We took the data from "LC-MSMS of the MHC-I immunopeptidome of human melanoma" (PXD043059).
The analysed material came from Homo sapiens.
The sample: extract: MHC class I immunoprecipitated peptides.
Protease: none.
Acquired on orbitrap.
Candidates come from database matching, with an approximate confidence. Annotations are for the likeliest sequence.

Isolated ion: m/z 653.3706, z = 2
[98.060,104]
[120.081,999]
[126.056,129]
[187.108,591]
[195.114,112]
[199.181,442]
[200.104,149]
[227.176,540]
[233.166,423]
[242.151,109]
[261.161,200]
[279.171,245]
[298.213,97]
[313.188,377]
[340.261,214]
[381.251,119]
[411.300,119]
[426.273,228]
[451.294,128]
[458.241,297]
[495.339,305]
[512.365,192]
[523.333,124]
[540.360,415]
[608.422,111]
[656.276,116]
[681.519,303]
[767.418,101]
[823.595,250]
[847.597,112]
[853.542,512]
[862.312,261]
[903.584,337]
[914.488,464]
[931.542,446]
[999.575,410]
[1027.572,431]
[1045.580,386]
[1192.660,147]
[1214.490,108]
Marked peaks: F immonium at 120.081; a2+ at 233.166; b2+ at 261.161; y2+ at 279.171; b8+ at 914.488; y8+ at 931.542; a9+ at 999.575; b9+ at 1027.572; y9+ at 1045.580; y10+ at 1192.660
Matches:
#1 IFNPRTGQLFL (prob. 0.99)
Mods: none
Molecular formula: C62H96N16O15
Calculated monoisotopic mass: 1304.7241 Da
Matched intensity: 37%
Bond coverage: 5 of 10
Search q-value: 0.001
Organism: Homo sapiens
Neutral mass: 1304.727 Da
Residues whose order the peaks leave open: P4-Q8, F10-L11